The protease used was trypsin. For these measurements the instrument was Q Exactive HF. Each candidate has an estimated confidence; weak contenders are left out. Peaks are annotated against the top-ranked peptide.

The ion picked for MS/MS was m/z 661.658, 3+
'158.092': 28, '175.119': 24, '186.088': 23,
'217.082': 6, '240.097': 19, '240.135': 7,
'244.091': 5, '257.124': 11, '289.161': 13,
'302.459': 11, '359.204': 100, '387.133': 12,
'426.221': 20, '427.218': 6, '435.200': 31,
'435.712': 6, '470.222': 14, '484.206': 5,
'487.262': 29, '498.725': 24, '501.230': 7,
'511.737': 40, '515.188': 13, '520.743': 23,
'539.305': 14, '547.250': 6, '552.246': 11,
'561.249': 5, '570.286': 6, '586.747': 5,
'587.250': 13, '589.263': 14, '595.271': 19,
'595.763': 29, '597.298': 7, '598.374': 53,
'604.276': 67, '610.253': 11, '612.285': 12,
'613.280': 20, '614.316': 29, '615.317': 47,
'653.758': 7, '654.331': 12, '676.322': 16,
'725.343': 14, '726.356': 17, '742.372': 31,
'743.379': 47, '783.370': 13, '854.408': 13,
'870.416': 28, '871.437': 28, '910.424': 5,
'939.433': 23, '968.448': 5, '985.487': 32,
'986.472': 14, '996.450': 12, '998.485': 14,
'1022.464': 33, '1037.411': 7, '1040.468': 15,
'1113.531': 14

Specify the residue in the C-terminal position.
Arginine, i.e. R.

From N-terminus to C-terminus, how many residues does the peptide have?
It contains 16 residues.

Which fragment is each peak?
158.092 -> y1-NH3, 175.119 -> y1, 240.135 -> b2-H2O, 244.091 -> internal DQ, 257.124 -> internal QQ, 359.204 -> y3, 427.218 -> y7-H2O++, 435.712 -> b7++, 484.206 -> b4-NH3, 487.262 -> y4, 501.230 -> b4, 597.298 -> b5-NH3, 612.285 -> b10-NH3++, 614.316 -> b5, 615.317 -> y5, 676.322 -> b11-NH3++, 725.343 -> b6-NH3, 726.356 -> y6-NH3, 742.372 -> b6, 743.379 -> y6, 854.408 -> y7-NH3, 870.416 -> b7, 871.437 -> y7, 968.448 -> y8-NH3, 985.487 -> y8, 998.485 -> b8, 1113.531 -> y9

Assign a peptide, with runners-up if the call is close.
KEDQLQQQNQQQQPSR (confident)

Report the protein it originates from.
BAT2 N-terminal domain-containing protein (A0A7M7QR89), residues 1444 to 1459; it is shared, with other genes numbering 21.